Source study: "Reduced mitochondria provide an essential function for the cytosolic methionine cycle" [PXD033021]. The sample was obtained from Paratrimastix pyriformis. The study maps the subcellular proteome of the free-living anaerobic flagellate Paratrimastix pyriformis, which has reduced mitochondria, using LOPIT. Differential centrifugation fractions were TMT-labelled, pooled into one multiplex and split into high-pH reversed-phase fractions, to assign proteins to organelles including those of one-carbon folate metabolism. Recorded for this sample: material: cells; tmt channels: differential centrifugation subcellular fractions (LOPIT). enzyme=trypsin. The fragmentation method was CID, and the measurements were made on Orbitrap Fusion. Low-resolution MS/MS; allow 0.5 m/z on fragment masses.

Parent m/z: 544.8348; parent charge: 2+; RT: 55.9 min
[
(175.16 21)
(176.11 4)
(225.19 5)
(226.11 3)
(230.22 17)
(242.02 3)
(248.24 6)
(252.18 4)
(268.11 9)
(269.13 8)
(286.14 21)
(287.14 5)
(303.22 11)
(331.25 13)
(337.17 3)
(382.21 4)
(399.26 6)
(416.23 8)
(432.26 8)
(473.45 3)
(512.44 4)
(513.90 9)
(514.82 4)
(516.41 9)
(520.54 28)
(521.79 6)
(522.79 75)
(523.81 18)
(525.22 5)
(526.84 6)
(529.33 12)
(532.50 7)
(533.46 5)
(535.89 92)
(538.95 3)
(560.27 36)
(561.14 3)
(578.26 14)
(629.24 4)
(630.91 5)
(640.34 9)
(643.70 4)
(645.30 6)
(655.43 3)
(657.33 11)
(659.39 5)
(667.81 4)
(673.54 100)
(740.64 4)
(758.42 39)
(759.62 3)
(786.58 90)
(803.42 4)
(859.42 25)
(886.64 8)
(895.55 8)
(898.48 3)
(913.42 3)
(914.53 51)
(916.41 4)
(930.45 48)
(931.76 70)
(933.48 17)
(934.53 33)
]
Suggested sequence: (+229.16)-TTQLIQR (confidence 0.99)
Calculated mass: 1087.6552 Da
Matched intensity: 51%
Bond coverage: 6 of 6
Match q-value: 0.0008
From protein: Endoplasmic reticulum transmembrane protein (PAPYR_4311, A0ABQ8US69)
Protein positions: 119-125
Precursor neutral mass: 1087.655 Da
Residues whose order the peaks leave open: none
Peak annotations: {"y1 +R": 175.16, "y3 +IQ": 416.23, "y4 +L": 529.33, "y5 +Q": 657.33, "y6 +T": 758.42, "b1 +(+229.16)-T": 331.25, "b2 +T": 432.26, "b3 +Q": 560.27, "b4 +L": 673.54, "b5 +I": 786.58, "b6 +Q": 914.53, "y2-17": 286.14, "y3-17": 399.26, "y5-17": 640.34, "b4-18": 655.43, "y2 or a1": 303.22, "precursor-18^2": 535.89, "b3 13C": 561.14, "y6 13C": 759.62}